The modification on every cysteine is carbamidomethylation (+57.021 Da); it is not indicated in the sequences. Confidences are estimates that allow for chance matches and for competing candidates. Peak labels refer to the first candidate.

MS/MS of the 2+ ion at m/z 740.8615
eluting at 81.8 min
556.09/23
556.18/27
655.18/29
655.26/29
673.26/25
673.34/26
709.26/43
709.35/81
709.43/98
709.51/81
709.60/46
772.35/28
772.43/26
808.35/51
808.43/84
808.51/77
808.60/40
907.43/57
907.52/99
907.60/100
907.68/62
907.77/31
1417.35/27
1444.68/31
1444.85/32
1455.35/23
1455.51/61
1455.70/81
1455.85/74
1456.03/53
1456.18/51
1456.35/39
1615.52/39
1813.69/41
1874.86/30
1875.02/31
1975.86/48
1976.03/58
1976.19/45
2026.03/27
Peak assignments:
709.43	y7
808.43	y8 +V
907.60	y9 +V
673.34	b6
772.35	b7 +V
556.18	b5-H2O
655.26	b6-H2O
Proposed sequence: EDDDVVVGAISSFK (60%)

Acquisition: Species in the dataset: Mycoplasmoides genitalium G37 and Mycoplasma mycoides subsp. capri str. GM12. The study tests whether the surface protein hexosylation system, which uses hexoses cleaved from exogenous oligosaccharides, is conserved in minimal-genome mycoplasmas, including the synthetic minimal bacterium JCVI-Syn3A. Membrane-enriched proteins were digested and analysed by LC-MS/MS to find hexosylated peptides and sites. The sample: strain: JCVI-Syn3A; material: membrane-enriched cell fraction; genotype: synthetic minimal genome; medium: SP4 medium with 3 mg/mL maltose; time: stationary phase; extract: trypsin/Lys-C digest, C18 cleanup. The proteins were cleaved with trypsin. The mass spectrometer used for acquisition was LTQ Orbitrap Velos Pro. Low-resolution MS/MS; allow 0.5 m/z on fragment masses.